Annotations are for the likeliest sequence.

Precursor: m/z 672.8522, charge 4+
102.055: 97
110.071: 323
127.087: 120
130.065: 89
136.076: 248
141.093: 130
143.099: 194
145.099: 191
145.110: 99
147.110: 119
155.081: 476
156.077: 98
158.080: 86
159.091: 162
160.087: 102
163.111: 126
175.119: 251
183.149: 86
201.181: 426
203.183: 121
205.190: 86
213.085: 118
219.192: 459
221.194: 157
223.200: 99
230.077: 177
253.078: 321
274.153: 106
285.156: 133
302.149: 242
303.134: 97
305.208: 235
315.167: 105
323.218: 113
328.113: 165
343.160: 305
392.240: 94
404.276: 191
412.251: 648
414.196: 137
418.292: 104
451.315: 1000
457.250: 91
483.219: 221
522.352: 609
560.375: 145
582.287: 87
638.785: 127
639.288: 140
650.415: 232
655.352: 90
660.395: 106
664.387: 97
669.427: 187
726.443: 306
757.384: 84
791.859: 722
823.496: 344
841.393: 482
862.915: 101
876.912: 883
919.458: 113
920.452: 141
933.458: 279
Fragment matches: {"102.055": "Imm-E", "127.087": "internal PG-CO", "136.076": "Imm-Y", "155.081": "internal PG", "302.149": "internal PGF", "392.240": "b1", "412.251": "y5(2+)", "451.315": "y1", "522.352": "y2", "669.427": "y3", "726.443": "y4", "757.384": "b4", "791.859": "b10(2+)", "823.496": "y5", "841.393": "b11(2+)", "876.912": "b12(2+)", "920.452": "b5", "933.458": "b13(2+)"}
Matches:
1. [iTRAQ8plex]-SMAYYFERDDVALPGFAK[iTRAQ8plex], probability 99%
Precursor error: -3.0 ppm | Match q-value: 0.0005

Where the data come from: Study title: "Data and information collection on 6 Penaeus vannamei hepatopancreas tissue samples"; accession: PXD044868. The sample material stems from Penaeus vannamei. Sample details: material: hepatopancreas; treatment: white spot syndrome virus infection; time: 12 h post infection. Peptides were produced with trypsin as the protease. Instrument of acquisition: Q Exactive HF.